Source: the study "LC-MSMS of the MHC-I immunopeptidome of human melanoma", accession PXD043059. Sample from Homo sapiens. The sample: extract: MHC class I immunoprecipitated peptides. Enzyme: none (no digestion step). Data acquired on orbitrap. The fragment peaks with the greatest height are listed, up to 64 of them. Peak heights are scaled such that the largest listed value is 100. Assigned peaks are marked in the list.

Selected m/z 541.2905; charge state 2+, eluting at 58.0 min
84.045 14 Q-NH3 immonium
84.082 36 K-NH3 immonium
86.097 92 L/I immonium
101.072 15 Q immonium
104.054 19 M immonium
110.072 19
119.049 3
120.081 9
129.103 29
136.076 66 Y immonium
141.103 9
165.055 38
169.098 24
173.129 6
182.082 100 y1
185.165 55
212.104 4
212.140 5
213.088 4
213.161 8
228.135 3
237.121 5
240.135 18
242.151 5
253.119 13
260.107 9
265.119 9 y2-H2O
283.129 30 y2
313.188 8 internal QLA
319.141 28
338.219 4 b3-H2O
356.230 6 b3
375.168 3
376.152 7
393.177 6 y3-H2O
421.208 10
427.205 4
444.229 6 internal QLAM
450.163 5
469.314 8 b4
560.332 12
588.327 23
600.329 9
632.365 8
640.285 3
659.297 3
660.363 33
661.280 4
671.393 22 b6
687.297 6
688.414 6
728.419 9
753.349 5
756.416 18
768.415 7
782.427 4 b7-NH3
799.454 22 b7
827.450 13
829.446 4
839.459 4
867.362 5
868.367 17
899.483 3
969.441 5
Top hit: KVQLAMQTY
P(correct): 0.99
Modifications: none | Chemical formula: C48H80N12O14S | Precursor mass error: +2.5 ppm | Backbone bonds with an ion: 5 of 8 | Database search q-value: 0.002 | Precursor neutral mass: 1080.566 Da | Order not shown by the fragments: K1-Q3, A5-M6